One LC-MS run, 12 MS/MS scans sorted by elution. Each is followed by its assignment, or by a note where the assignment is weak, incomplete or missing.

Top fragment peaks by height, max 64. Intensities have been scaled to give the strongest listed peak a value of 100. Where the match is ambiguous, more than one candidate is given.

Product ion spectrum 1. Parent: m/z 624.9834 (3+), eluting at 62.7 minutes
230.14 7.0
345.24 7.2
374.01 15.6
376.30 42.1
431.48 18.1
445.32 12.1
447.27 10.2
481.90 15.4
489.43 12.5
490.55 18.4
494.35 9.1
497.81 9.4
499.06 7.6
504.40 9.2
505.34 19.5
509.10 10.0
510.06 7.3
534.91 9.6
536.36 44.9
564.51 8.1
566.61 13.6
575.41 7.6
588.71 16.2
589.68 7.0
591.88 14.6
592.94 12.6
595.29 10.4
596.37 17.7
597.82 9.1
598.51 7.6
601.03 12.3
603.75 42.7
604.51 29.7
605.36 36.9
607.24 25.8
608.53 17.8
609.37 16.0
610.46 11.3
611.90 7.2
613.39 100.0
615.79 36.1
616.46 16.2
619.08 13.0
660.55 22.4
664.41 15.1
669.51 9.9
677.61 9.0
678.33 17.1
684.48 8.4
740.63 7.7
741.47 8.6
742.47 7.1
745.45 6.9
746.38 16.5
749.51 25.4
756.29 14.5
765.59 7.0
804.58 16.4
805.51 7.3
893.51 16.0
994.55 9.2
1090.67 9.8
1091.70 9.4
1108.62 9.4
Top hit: [TMT6plex]-N[Deamidated]QC[Carbamidomethyl]LFTNTQC[Carbamidomethyl]K[TMT6plex], 95%
Peak identities: y2 = 536.36; y1 = 376.30; a3 or b8++ = 605.36; b10++ = 749.51; b9-H2O++ = 660.55; b8-H2O++ = 596.37; b4 = 746.38; b5 = 893.51; y6-H2O++ = 481.90; y3 = 664.41; parent-H2O+++ = 619.08; a2 = 445.32; b5++ = 447.27; b9++ = 669.51; b6++ = 497.81; b7 = 1108.62; b6 = 994.55; y7++ = 564.51; y8-H2O++ = 611.90; b1 = 345.24; y4 = 765.59

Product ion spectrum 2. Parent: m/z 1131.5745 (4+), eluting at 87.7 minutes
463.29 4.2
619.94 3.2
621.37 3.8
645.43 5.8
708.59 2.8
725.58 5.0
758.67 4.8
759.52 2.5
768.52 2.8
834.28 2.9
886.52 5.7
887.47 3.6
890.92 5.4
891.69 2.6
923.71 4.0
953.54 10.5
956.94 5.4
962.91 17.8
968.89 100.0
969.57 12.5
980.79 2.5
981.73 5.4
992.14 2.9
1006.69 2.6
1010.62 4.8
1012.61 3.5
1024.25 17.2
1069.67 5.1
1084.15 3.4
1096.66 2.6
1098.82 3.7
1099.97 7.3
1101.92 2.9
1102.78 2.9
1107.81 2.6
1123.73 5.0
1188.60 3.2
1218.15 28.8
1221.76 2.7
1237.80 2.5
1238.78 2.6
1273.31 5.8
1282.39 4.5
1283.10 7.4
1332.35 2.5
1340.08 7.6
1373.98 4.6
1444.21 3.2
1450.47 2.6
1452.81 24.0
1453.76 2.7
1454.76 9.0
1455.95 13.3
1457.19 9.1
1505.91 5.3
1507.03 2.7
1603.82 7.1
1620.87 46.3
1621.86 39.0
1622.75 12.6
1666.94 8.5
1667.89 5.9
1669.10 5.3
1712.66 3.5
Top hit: SGSALLQSQSSTEDPK[TMT6plex]DEPAELK[TMT6plex]PDSEDLSSQSSASK[TMT6plex], 90%
Peak identities: b25+++ = 1024.25; b23+++ = 953.54; y12 = 1454.76; y14 = 1666.94; y14 13C = 1667.89; y9 = 1123.73; y8 = 1010.62; y20++ = 1282.39; y2 = 463.29; y4 = 621.37; y10++ = 619.94; y5 = 708.59; y10 = 1238.78

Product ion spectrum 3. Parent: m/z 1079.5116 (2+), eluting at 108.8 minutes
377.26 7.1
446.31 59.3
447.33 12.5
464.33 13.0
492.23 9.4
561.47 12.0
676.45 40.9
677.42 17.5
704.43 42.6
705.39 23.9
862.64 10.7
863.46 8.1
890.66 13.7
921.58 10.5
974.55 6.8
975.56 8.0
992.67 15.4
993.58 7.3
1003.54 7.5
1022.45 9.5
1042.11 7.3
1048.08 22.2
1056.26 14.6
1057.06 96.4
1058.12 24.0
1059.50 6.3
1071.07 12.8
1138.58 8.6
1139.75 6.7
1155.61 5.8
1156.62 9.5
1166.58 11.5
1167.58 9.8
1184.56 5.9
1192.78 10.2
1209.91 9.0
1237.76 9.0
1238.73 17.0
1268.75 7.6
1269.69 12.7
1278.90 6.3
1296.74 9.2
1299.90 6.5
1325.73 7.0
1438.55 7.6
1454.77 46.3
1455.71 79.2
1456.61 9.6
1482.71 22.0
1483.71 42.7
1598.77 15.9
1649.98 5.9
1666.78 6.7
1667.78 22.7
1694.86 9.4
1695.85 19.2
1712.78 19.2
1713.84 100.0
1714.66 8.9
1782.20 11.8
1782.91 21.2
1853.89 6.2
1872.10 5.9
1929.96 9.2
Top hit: no peptide assigned

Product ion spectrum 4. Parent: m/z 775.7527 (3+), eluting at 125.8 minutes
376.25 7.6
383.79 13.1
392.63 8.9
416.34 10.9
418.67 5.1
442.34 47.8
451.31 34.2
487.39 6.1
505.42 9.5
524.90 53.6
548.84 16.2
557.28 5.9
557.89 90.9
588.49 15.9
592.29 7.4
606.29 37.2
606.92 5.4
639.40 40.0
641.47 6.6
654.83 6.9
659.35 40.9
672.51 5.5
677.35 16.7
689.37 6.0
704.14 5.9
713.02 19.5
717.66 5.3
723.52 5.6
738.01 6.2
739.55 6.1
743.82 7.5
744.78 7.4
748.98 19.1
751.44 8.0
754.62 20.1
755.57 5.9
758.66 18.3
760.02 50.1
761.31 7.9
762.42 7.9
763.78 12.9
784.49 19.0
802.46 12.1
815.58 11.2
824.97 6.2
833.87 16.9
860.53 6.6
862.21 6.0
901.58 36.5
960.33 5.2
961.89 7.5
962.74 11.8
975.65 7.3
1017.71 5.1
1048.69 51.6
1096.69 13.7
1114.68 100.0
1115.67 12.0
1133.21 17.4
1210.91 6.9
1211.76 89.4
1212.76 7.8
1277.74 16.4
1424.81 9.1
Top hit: none found

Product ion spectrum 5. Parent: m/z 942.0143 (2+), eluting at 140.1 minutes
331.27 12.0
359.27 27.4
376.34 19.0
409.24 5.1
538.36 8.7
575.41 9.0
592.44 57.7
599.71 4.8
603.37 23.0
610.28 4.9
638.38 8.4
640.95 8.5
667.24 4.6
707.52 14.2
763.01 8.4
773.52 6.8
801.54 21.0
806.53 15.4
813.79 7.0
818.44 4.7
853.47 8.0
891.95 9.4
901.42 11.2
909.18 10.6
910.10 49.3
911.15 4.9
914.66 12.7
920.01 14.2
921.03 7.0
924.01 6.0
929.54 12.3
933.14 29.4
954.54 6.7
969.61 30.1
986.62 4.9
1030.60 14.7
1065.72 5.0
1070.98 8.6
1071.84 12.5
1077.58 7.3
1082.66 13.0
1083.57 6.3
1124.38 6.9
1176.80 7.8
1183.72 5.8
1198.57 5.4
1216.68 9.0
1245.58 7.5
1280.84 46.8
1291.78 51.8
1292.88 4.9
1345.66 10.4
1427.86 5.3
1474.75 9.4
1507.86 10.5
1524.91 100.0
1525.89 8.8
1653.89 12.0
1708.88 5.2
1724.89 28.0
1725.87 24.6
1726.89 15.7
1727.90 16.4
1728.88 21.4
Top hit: [TMT6plex]-EPFPTIYVDSQ[Deamidated]K[TMT6plex], 95%
Peak identities: y11 = 1524.91; y3 = 592.44; b9 = 1291.78; y9 = 1280.84; y6 = 969.61; parent-H2O++ = 933.14; b1 = 359.27; b3 = 603.37; b5 = 801.54; y1 = 376.34; y5 = 806.53; y4 = 707.52; y7 = 1082.66; b6 = 914.66; a1 = 331.27; b11 = 1507.86; a3 or y3-NH3 = 575.41; y11 13C = 1525.89; y9++ = 640.95; y11++ = 763.01; b8 = 1176.80; b7 = 1077.58; a5 = 773.52; y7 13C = 1083.57; y8 = 1183.72; y10 = 1427.86; y7-NH3 = 1065.72; b9 13C = 1292.88

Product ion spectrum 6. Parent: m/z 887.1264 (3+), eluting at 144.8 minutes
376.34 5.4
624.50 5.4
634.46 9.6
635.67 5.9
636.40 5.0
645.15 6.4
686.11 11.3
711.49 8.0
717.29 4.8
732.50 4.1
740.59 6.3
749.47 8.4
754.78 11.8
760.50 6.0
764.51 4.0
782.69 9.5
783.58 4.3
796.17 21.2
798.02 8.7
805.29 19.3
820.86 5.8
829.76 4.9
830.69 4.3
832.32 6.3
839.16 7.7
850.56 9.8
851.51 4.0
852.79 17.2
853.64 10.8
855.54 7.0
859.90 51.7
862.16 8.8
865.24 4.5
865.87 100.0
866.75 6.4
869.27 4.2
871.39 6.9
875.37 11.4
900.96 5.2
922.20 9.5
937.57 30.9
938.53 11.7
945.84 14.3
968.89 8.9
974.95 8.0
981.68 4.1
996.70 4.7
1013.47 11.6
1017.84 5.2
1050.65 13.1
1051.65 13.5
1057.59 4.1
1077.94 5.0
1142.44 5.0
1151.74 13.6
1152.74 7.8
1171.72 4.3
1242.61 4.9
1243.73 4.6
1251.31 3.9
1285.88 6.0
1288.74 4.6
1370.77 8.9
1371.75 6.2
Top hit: [TMT6plex]-LLM[Oxidation]HLEEMQHTISTDEEK[TMT6plex] at M+1, 80%; [TMT6plex]-LLM[Oxidation]HLEEMQ[Deamidated]HTISTDEEK[TMT6plex], 15%
Peak identities, assuming the first: y6 = 937.57; b11-H2O++ = 796.17; b11++ = 805.29; b12-H2O++ = 852.79; y8 = 1151.74; y7 = 1050.65; b10++ = 754.78; y6 13C = 938.53; b15++ = 1013.47; b9++ = 686.11; y5 = 850.56; y3 = 634.46; b9 = 1370.77; y4 = 749.47; y8 13C = 1152.74; y12++ = 839.16; y9++ = 645.15; b4 = 740.59; b9 13C = 1371.75; y1 = 376.34; b8 = 1242.61; b8 13C = 1243.73; y9 = 1288.74; y4-NH3 = 732.50; y5 13C = 851.51

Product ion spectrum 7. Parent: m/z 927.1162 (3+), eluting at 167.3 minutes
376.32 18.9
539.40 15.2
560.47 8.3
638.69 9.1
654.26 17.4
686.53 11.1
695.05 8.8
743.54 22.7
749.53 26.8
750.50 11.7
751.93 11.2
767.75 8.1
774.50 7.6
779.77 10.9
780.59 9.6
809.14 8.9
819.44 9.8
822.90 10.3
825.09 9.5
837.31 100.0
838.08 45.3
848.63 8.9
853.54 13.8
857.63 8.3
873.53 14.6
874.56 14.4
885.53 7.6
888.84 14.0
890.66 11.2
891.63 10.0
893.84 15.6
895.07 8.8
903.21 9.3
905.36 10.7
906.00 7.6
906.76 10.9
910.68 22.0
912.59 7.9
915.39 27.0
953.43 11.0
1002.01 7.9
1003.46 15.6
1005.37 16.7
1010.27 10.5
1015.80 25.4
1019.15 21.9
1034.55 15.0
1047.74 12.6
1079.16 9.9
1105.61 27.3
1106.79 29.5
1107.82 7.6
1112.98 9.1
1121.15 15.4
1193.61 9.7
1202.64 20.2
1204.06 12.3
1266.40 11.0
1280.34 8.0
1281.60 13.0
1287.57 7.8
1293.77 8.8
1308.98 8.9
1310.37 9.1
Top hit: [TMT6plex]-SW[Dioxidation]HNVYC[Carbamidomethyl]VINNQEMGFYK[TMT6plex], 75%; another sequence or form, 25%
Peak identities: y4 = 743.54; b14++ = 1019.15; b17++ = 1202.64; y1 = 376.32; y6 = 1003.46; b16++ = 1121.15; y2 = 539.40; y5 = 874.56; b15++ = 1047.74; y3 = 686.53; b13++ = 953.43; b17-H2O++ = 1193.61; b11++ = 825.09; b5 = 885.53

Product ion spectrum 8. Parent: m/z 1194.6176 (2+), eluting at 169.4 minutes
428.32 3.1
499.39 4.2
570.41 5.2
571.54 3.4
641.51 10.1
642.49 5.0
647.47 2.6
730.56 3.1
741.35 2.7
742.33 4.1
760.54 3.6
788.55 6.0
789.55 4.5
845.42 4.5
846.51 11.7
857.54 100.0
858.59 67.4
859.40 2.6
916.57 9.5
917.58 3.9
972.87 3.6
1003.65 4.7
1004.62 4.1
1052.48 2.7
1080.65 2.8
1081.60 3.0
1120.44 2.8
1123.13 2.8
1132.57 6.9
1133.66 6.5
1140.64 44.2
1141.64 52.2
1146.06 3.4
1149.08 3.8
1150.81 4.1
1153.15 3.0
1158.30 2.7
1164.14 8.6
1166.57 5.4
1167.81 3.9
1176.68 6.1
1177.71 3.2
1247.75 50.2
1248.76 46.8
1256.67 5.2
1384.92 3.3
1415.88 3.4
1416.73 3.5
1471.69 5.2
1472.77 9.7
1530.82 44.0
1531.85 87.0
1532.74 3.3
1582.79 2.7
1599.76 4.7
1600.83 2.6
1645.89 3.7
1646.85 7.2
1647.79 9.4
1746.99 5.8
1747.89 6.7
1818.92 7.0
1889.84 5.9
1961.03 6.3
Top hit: [TMT6plex]-VVAAAFQSEDPADPC[Carbamidomethyl]ALLQR at M+1, 95%
Peak identities: y7 = 857.54; y7 13C = 858.59; b10 = 1247.75; b10 13C = 1248.76; y10 = 1140.64; b13 = 1530.82; b5 = 641.51; b7 = 916.57; b9 = 1132.57; y15 13C = 1747.89; b6 = 788.55; y15 = 1746.99; b4 = 570.41; y13 = 1471.69; b5 13C = 642.49; y14 = 1599.76; b8 = 1003.65; b3 = 499.39; b7 13C = 917.58; b12 13C = 1416.73; b12 = 1415.88; b2 = 428.32; y14-NH3 = 1582.79; y14 13C = 1600.83

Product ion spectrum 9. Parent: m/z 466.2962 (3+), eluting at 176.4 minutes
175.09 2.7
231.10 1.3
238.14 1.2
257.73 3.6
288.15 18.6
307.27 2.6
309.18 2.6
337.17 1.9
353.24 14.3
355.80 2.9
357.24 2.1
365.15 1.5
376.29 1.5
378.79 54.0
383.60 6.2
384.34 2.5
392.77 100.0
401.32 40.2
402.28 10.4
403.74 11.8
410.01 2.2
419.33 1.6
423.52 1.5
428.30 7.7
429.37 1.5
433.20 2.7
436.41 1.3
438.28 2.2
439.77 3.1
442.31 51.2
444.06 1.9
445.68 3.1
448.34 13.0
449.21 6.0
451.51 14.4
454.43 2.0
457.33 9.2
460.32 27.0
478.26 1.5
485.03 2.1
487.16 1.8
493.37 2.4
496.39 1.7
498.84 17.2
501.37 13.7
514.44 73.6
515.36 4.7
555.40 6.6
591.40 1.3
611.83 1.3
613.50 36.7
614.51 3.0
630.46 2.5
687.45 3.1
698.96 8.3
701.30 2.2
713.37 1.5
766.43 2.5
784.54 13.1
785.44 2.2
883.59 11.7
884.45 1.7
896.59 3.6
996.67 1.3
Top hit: [TMT6plex]-TAVET[Dehydrated]AVLLLR, 90%
Peak identities: b6++ = 392.77; y4 = 514.44; b7++ = 442.31; y3 = 401.32; y5 = 613.50; parent-H2O+++ = 460.32; y2 = 288.15; b3 = 501.37; b6 = 784.54; b7 = 883.59; b9++ = 555.40; y4 13C = 515.36; y4++ = 257.73; y8 = 896.59; y5 13C = 614.51; y1 = 175.09; y5++ = 307.27; b4 = 630.46; b6-H2O = 766.43; b6 13C = 785.44; b5++ = 357.24; b7 13C = 884.45; b8 = 996.67

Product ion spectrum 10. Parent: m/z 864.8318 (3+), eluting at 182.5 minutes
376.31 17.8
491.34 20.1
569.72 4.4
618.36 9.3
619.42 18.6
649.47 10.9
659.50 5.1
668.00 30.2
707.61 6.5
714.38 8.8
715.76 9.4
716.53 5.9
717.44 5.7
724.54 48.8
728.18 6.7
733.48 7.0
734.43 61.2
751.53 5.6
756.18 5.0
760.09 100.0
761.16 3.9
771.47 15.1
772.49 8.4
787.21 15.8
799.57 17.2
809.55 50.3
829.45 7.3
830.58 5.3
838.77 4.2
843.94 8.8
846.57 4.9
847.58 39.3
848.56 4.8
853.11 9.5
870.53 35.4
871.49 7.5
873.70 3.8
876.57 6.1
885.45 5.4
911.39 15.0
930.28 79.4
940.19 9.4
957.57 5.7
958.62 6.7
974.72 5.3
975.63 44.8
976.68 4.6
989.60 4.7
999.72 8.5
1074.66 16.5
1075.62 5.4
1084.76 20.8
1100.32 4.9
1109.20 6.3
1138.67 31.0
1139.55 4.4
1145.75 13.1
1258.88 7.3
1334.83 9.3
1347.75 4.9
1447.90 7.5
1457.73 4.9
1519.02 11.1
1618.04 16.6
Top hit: [TMT6plex]-LGGLTQAPGNPVLAVQIN[Deamidated]QDK[TMT6plex], 95%
Peak identities: b14++ = 760.09; b17++ = 930.28; y4 = 734.43; b15++ = 809.55; b13++ = 724.54; y6 = 975.63; y5 = 847.58; b7 = 870.53; b10 = 1138.67; b12++ = 668.00; y2 = 491.34; y3 = 619.42; y1 = 376.31; b6 = 799.57; b15 = 1618.04; y7 = 1074.66; a6 = 771.47; y8 = 1145.75; b14 = 1519.02; y14-H2O++ = 853.11; b13-H2O++ = 715.76; b11++ = 618.36; b12 = 1334.83; b7 13C = 871.49; b13 = 1447.90; y9 = 1258.88; y5-H2O = 829.45; y6-NH3 = 958.62; y11++ = 728.18; b20++ = 1109.20; y6-H2O = 957.57; y7 13C = 1075.62; b20-H2O++ = 1100.32; y5 13C = 848.56; y6 13C = 976.68; b10 13C = 1139.55; b16++ = 873.70

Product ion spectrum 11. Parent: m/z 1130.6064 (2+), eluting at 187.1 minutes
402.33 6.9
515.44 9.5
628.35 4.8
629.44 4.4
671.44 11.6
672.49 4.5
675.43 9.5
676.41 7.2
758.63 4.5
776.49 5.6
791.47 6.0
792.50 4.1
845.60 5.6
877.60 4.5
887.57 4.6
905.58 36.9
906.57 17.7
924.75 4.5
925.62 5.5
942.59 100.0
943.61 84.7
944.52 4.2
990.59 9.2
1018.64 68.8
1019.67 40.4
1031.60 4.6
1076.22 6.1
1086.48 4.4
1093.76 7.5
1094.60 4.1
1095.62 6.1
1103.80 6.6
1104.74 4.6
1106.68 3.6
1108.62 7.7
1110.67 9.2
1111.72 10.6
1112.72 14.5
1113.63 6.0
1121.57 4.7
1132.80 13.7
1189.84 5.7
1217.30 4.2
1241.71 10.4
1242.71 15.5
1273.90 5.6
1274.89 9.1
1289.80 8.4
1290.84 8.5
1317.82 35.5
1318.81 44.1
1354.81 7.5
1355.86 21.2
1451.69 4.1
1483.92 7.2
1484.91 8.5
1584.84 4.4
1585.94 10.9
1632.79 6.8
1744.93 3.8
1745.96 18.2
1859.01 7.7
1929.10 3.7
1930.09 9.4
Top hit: [TMT6plex]-TALC[Carbamidomethyl]TELLWPSSPASLQR at M+1, 99%
Peak identities: y9 = 942.59; b7 = 1018.64; b7 13C = 1019.67; b6 = 905.58; b9 = 1317.82; b6 13C = 906.57; y6 = 671.44; y10-NH3 = 1111.72; y11 = 1241.71; b4 = 675.43; b3 = 515.44; y10-H2O = 1110.67; a7 = 990.59; a9 = 1289.80; y12 = 1354.81; b2 = 402.33; a8 = 1103.80; b5 = 776.49; y8 = 845.60; y9-NH3 = 925.62; b6-H2O = 887.57; a6 = 877.60; y6 13C = 672.49; y14 = 1584.84; y15 = 1744.93

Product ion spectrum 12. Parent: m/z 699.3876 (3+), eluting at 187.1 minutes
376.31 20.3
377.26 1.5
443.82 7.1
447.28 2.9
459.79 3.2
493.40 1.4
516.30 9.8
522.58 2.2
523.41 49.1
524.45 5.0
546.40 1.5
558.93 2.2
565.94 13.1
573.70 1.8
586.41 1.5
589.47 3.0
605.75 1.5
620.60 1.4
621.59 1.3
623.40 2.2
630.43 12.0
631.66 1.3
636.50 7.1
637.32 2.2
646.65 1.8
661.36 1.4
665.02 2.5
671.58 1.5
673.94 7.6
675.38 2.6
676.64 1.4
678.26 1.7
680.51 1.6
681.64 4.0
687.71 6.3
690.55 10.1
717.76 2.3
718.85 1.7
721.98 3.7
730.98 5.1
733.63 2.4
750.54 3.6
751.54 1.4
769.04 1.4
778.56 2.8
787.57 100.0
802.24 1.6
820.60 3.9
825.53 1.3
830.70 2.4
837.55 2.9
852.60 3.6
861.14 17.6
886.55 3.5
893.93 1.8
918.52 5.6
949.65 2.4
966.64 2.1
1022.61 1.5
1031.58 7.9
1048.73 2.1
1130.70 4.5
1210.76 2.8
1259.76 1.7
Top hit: [TMT6plex]-VQSMNEIVQ[Deamidated]SNLFK[TMT6plex], 99%
Peak identities: b12++ = 787.57; y2 = 523.41; y1 = 376.31; b13++ = 861.14; b8++ = 565.94; b9++ = 630.43; b7++ or a3 = 516.30; b7 = 1031.58; b10++ = 673.94; y3 = 636.50; b6 = 918.52; b11++ = 730.98; b8 = 1130.70; b11-H2O++ = 721.98; y4 = 750.54; y5 = 837.55; b12-H2O++ = 778.56; b4 = 675.38; b10-H2O++ = 665.02; y6-NH3 = 949.65; y3 13C = 637.32; y6 = 966.64; b9 = 1259.76; y1 13C = 377.26; y4 13C = 751.54

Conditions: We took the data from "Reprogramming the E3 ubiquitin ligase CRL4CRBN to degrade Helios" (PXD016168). Derived from Homo sapiens. Sample conditions: run type: fraction series; strain: Jurkat; material: cells; health: T-cell acute lymphoblastic leukemia cell line; time: 4 hours; tmt channels: vehicle (DMSO) x3, ALV1 1 µM, ALV2 1 µM; fraction: 12. Enzyme: trypsin. Run on Orbitrap Fusion Lumos, fragmented with CID. MS2 resolution: low (0.5 m/z tolerance).